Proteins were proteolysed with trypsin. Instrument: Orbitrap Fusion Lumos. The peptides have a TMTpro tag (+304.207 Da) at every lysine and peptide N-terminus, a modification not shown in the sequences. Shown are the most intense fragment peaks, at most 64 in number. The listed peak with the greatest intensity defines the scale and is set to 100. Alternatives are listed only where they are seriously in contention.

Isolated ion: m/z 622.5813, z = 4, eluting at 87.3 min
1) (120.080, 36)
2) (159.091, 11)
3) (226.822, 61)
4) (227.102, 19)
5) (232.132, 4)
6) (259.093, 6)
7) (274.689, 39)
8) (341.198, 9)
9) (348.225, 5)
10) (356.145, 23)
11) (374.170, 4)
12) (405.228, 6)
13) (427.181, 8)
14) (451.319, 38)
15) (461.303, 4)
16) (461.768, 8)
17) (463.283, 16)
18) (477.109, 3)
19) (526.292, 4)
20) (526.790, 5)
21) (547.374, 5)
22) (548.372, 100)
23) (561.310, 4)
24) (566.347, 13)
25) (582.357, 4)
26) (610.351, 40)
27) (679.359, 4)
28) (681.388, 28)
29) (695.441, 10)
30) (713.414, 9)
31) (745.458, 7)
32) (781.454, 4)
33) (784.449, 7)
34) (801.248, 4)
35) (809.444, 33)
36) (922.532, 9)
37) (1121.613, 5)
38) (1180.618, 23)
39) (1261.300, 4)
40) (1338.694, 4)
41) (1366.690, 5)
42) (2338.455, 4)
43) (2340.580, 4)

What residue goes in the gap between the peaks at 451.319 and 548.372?
The match is proline (P): gap 97.053, residue mass 97.053.

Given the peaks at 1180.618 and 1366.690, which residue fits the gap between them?
The distance between the peaks is 186.072, which fits the residue mass of tryptophan (W), 186.079.

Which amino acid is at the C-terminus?
K, lysine.

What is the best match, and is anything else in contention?
SAFAQIEEWPEEAFPK
Confidence: almost certain

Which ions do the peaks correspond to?
120.080 imm(F)
159.091 imm(W)
227.102 int PE
259.093 int EE
274.689 y(2)++
348.225 y(3)++
356.145 int PEE
427.181 int PEEA
451.319 y(1)
463.283 b(2)
548.372 y(2)
561.310 y(7)++
582.357 a(3)
610.351 b(3)
681.388 b(4)
695.441 y(3)
781.454 a(5)
809.444 b(5)
922.532 b(6)
1121.613 y(7)
1180.618 b(8)
1338.694 a(9)
1366.690 b(9)

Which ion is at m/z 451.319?
That's y(1) at m/z 451.319, in other words the last residue (K), charge 1+.

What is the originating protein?
ATP-dependent DNA helicase RecG (recG, Q6MKR1), residues 175 to 190.

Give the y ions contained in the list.
y1, y2, y3 and y7.

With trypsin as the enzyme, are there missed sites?
There are none.